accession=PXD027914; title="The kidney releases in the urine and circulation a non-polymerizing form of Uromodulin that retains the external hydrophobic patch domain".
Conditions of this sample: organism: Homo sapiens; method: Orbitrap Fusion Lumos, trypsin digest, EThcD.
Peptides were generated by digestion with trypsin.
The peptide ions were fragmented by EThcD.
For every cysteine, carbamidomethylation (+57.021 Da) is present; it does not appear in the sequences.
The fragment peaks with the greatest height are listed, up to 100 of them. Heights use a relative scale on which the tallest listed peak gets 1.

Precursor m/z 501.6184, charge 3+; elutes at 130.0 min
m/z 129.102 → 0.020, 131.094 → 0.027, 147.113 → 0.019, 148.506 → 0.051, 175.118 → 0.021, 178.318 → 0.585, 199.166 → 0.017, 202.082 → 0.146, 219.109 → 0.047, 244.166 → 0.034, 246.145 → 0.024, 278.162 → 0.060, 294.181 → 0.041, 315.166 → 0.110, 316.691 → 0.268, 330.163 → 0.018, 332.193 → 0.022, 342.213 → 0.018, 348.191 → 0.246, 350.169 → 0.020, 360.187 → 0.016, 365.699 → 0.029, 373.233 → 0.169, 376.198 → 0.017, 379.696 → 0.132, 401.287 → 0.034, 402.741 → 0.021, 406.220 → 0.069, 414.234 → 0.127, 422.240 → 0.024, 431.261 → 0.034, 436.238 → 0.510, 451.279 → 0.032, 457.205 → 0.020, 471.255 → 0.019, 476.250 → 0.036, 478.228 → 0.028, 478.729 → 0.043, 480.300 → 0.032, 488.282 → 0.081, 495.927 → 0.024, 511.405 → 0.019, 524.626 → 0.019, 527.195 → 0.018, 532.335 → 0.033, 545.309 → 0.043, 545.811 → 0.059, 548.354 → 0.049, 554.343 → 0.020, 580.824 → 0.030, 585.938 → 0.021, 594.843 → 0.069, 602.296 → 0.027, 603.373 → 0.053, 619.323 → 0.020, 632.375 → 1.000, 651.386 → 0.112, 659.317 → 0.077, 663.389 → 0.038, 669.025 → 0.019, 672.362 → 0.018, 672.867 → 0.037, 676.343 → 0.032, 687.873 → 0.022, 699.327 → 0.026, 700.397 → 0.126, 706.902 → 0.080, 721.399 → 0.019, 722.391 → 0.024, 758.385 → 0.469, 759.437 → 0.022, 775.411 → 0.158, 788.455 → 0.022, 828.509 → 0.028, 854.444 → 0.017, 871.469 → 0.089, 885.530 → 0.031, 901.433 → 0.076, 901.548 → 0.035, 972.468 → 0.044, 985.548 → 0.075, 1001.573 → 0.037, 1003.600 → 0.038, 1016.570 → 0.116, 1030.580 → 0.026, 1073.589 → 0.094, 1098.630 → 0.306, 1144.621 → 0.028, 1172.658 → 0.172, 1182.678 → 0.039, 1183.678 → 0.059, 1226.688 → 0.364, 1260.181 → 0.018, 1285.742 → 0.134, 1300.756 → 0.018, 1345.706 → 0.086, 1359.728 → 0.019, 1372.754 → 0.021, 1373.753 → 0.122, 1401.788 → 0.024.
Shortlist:
1) SNLVGMGVLPLQFK, probability 99%
Error: +0.5 ppm; Bond coverage: 13 of 13; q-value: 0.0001; Measured neutral mass: 1501.833 Da
Fragment assignments: 129.102 is y1-H2O, 131.094 is z1, 147.113 is y1, 202.082 is b2, 219.109 is c2, 278.162 is z2, 294.181 is y2, 315.166 is b3, 316.691 is y5++, 332.193 is c3, 373.233 is y6++, 406.220 is z3, 414.234 is b4, 422.240 is y3, 431.261 is c4, 451.279 is y8++, 471.255 is b5, 488.282 is c5, 545.309 is y10++, 594.843 is y11++, 602.296 is b6, 619.323 is c6, 632.375 is y5, 651.386 is y12++, 659.317 is b7, 676.343 is c7, 700.397 is z13++, 758.385 is b8, 775.411 is c8, 828.509 is z7, 854.444 is b9-NH3, 871.469 is b9, 885.530 is z8, 901.548 is y8, 985.548 is c10, 1016.570 is z9, 1073.589 is z10, 1098.630 is c11, 1172.658 is z11, 1226.688 is c12, 1285.742 is z12, 1372.754 is c13-H, 1373.753 is c13
Probably mixed in: GADVNEIANAFLLR, charge 3, m/z 501.60; its peaks: 175.118 is y1, 401.287 is y3, 457.205 is b5, 548.354 is y4, 699.327 is b7